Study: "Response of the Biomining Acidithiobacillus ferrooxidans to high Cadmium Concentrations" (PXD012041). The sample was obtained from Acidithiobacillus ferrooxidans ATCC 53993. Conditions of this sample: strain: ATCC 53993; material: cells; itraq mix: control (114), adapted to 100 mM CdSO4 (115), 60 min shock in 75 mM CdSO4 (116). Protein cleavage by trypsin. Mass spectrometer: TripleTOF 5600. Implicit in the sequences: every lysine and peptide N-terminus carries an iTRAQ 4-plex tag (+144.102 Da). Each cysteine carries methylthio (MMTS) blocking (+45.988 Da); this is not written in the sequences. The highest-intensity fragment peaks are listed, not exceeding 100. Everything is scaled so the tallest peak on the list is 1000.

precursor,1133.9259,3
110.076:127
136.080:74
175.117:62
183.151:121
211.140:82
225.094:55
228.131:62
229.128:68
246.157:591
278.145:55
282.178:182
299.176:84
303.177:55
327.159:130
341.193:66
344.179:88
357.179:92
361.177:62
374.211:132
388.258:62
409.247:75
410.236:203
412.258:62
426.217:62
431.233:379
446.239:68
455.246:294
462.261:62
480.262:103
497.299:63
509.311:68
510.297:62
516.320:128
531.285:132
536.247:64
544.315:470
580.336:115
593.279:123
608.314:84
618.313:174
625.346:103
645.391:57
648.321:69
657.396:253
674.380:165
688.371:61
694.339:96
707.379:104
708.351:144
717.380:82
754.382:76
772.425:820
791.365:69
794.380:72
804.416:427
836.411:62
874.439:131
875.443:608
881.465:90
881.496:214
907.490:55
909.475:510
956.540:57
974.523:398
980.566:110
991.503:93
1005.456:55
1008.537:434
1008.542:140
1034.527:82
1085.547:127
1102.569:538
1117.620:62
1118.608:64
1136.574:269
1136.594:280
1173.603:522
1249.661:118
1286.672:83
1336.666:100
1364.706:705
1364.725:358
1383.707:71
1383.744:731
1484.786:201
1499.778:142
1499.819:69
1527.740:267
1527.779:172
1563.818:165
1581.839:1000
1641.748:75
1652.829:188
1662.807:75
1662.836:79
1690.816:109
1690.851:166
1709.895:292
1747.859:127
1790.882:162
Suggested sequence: ASAGLLDHVQLDYYGAPTPLAQVASVSVADAR (prob. 0.99)
Formula: C148[13C]3H239N40[15N]O48
Precursor error: -1.0 ppm
Explained intensity: 65%
Bonds covered: 29 of 31
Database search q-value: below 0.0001
Protein: Ribosome-recycling factor (frr, A0A2W1KH42)
Residues: 33-64
Observed mass: 3398.756 Da
Peaks accounted for: y1 +R = 175.117; y2 +A = 246.157; y3 +D = 361.177; y5 +VA = 531.285; y6 +S = 618.313; y7 +V = 717.380; y8 +S = 804.416; y9 +A = 875.443; y10 +V = 974.523; y11 +Q = 1102.569; y12 +A = 1173.603; y13 +L = 1286.672; y14 +P = 1383.744; y15 +T = 1484.786; y16 +P = 1581.839; y18 +GA = 1709.895; b2 +AS = 303.177; b3 +A = 374.211; b4 +G = 431.233; b5 +L = 544.315; b6 +L = 657.396; b7 +D = 772.425; b8 +H = 909.475; b8 2+ = 455.246; b9 +V = 1008.542; b10 +Q = 1136.594; b11 2+ +L = 625.346; b12 +D = 1364.725; b13 +Y = 1527.779; b14 +Y = 1690.851; b15 +G = 1747.859; b15 2+ = 874.439; y2-NH3 = 229.128; y11-NH3 = 1085.547; y16-H2O = 1563.818; b8-H2O 2+ = 446.239; b10-H2O = 1118.608; a5 = 516.320; a13 = 1499.778; a14 = 1662.836; PL internal = 211.140; VQ internal = 228.131; PLA internal = 282.178; PLAQ internal = 410.236; PLAQVA internal = 580.336